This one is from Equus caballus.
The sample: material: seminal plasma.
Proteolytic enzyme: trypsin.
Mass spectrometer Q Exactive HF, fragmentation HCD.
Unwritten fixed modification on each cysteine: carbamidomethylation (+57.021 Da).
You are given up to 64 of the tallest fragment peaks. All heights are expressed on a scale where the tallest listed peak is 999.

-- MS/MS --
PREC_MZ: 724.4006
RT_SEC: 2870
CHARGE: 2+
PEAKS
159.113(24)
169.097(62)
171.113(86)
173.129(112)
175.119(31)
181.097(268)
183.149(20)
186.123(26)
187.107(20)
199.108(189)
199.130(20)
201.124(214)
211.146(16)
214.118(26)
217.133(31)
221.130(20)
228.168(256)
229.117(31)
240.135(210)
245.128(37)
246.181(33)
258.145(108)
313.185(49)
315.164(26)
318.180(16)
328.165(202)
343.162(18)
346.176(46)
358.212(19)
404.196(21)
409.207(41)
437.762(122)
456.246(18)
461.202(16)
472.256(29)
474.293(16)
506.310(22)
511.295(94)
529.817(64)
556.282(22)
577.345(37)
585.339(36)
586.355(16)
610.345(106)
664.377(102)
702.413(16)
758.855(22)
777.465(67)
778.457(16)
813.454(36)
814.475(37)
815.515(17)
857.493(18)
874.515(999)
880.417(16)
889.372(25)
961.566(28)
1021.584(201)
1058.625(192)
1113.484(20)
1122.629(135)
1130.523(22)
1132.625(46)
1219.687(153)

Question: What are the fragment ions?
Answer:
175.119,y1 +R
506.310,y4 +AFI
577.345,y5 +A
664.377,y6 +S
777.465,y7 +L
874.515,y8 +P
437.762,y8 2+
1021.584,y9 +F
511.295,y9 2+
1122.629,y10 +T
1219.687,y11 +P
610.345,y11 2+
229.117,b2 +DI
857.493,y8-NH3
409.207,b4-H2O
556.282,b5-H2O
201.124,a2
171.113,PT-CO internal
181.097,PT-H2O internal
183.149,IP-CO internal
199.108,PT internal
211.146,IP internal
217.133,FP-CO internal
245.128,FP internal
328.165,PTF-H2O internal
346.176,PTF internal
358.212,FPL internal

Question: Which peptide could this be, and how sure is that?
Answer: DIPTFPLSAAFIR
Confidence in the match: very strong, 99%

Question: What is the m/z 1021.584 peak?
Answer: Assignment for m/z 1021.584: y9, i.e. the last 9 residues (FPLSAAFIR), charge 1+.